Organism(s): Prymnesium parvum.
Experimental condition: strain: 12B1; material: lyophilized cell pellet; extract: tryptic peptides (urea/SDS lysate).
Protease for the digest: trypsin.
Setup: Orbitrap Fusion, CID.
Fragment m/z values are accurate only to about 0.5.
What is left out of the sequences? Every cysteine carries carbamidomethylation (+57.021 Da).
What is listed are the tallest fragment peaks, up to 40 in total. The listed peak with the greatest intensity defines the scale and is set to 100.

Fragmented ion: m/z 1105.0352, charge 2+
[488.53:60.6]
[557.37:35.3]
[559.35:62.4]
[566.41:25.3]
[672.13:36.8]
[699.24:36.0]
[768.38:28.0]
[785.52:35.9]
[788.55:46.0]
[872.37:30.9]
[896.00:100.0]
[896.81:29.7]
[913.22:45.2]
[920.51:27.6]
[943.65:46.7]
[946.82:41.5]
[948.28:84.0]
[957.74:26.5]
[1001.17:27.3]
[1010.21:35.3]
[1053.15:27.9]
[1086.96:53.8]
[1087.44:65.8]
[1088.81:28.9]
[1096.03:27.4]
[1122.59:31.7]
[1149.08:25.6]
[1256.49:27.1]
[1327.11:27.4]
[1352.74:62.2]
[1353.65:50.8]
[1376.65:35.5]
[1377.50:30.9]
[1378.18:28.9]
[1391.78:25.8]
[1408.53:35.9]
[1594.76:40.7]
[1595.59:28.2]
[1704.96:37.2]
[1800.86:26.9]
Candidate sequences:
#1 EAQTGGAGGQSTYESLLALEAR | 90%
Formula: C92H149N27O36
Precursor error: -4.5 ppm
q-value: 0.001
Source protein: Lycopene beta-cyclase (AB1Y20_013262, A0AB34IKQ5)
Protein's organism: Prymnesium parvum
Residues the ladder does not order: E1-A7, G8-Q10, S11-E14, L19-R22
Fragment ions: y4 = 488.53, y5 = 559.35, b8 or y6 = 672.13, y7-NH3 = 768.38, y7 = 785.52, y8 = 872.37, prec-H2O++ = 1096.03, y12 = 1352.74, y12 iso1 = 1353.65, y15 = 1594.76, y15 iso1 = 1595.59